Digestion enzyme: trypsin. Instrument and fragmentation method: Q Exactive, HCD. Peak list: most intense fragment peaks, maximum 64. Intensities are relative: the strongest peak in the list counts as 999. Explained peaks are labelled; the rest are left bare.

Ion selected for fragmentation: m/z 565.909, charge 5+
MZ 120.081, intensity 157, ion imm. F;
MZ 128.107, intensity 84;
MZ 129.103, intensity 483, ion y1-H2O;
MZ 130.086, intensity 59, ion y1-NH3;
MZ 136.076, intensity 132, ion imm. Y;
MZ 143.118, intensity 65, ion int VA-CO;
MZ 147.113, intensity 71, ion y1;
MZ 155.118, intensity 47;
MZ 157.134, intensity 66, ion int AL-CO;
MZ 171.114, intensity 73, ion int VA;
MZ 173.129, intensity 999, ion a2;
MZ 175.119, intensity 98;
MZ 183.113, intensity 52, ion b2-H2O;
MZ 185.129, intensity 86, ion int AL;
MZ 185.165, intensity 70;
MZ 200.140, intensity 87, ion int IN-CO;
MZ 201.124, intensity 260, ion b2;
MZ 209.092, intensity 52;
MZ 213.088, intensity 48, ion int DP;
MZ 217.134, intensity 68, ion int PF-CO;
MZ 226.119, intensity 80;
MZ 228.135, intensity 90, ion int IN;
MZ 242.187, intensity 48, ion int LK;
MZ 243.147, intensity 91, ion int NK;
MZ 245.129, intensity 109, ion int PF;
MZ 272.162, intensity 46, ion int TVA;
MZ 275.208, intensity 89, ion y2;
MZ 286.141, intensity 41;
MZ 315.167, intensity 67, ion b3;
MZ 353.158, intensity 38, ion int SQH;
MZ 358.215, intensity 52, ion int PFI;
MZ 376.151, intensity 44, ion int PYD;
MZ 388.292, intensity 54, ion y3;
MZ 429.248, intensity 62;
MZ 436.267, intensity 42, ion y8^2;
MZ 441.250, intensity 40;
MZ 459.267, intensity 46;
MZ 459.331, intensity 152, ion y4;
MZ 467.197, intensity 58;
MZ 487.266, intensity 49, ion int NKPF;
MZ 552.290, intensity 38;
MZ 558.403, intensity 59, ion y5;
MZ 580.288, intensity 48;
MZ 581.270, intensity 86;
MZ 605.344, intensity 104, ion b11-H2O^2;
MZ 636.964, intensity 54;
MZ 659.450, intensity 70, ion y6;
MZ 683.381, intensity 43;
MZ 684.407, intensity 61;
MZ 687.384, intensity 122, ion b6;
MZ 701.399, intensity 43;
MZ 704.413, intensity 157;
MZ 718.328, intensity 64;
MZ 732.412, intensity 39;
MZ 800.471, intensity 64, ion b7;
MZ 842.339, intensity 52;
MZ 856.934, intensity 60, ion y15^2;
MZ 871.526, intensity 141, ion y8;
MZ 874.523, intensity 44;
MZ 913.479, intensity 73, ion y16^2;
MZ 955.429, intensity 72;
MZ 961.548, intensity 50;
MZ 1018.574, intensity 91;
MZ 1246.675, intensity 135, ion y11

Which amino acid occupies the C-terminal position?
The residue is lysine (K).

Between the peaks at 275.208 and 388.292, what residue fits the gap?
It works out to 113.084, which fits leucine or isoleucine (L/I) (residue mass 113.084).

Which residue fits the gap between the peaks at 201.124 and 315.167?
The difference is 114.043, which corresponds to asparagine (N), residue mass 114.043.

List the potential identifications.
SINKPFITVLNSQHPYDPDTVALKK (near certain, 99%)

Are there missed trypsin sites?
1 altogether: after K24.

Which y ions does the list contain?
y1, y2, y3, y4, y5, y6, y8, y11, y15 and y16.

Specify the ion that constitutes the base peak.
m/z 173.129 is due to a2, that is, the first 2 residues (SI), charge 1+, minus CO.

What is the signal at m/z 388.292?
The peak at m/z 388.292 is the ion y3, which here means the last 3 residues (LKK), charge 1+.